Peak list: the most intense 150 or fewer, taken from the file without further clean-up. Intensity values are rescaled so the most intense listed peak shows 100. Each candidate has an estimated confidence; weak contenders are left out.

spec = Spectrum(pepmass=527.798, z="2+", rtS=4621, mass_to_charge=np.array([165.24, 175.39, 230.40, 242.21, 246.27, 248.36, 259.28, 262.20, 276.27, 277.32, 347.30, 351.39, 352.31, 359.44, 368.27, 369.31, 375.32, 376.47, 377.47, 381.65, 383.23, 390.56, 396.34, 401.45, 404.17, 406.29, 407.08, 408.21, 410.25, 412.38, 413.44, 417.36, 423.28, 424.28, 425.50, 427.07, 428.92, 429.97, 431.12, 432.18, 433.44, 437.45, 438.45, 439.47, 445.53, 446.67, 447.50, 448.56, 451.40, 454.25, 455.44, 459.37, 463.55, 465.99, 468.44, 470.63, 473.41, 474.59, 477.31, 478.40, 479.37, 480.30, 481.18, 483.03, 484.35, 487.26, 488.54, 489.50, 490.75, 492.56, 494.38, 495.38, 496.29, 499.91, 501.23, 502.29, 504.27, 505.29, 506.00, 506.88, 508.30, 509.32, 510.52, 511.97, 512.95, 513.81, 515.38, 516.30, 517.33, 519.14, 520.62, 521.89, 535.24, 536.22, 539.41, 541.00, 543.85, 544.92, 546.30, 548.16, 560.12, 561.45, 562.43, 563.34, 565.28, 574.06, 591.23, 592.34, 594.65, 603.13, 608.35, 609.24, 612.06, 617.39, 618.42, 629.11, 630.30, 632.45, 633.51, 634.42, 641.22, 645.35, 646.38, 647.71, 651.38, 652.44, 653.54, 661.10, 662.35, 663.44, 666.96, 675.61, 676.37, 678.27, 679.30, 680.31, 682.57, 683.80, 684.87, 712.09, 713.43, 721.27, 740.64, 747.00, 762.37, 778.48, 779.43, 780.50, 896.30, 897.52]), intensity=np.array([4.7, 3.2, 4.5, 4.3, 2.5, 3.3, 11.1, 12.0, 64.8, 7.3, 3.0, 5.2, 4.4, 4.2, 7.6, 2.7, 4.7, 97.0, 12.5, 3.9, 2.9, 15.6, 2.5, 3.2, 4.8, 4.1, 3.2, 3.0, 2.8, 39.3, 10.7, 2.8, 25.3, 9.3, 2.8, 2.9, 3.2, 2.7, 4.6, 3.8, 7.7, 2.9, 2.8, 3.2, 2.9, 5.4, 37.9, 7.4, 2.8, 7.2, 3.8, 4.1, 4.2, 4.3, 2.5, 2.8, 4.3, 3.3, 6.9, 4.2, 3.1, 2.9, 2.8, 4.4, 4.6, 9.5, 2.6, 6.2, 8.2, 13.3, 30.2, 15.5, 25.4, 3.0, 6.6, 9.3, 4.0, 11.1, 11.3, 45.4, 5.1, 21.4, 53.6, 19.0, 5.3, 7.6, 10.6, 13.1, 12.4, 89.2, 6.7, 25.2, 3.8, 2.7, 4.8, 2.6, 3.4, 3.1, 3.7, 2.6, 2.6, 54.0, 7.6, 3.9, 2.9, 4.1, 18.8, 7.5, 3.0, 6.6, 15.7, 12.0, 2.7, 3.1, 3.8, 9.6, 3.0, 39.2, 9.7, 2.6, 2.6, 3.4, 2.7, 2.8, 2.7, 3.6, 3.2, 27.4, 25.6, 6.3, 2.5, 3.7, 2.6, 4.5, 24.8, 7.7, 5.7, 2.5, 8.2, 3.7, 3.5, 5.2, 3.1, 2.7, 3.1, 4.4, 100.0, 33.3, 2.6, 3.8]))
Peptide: FQFANAK[TMT6plex]
Reliability: 0.99
Formula: C47[13C]4H76N11[15N]O12 | Matched intensity: 46% | Bonds covered: 5 of 6 | Source protein: Glutamyl aminopeptidase (Enpep, P16406) | Protein positions: 501-507 | Protein's organism: Mus musculus | Residues the ladder does not order: F1-Q2
Annotated peaks: b2-17 259.28, b2 276.27, y1 376.47, y1 isotope 377.47, y5^2 390.56, b3-17 406.29, b3 423.28, b3 isotope 424.28, y2 447.50, y2 isotope 448.56, b4 494.38, precursor-18^2 519.14, y3 561.45, y3 isotope 562.43, b5-17 591.23, b5-17 isotope 592.34, b5 608.35, y4 632.45, y4 isotope 633.51, b6 679.30, b6 isotope 680.31, y5 779.43, y5 isotope 780.50

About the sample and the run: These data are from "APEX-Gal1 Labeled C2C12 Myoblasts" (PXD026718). The sample analysed here came from Mus musculus. Experimental condition: strain: C2C12; material: myoblast cells; treatment: APEX-galectin-1 proximity labeling; extract: streptavidin enrichment of biotinylated proteins. Digestion was done with trypsin. MS instrument: Orbitrap Fusion | fragmentation: CID. Expect fragment mass errors of up to 0.5 m/z.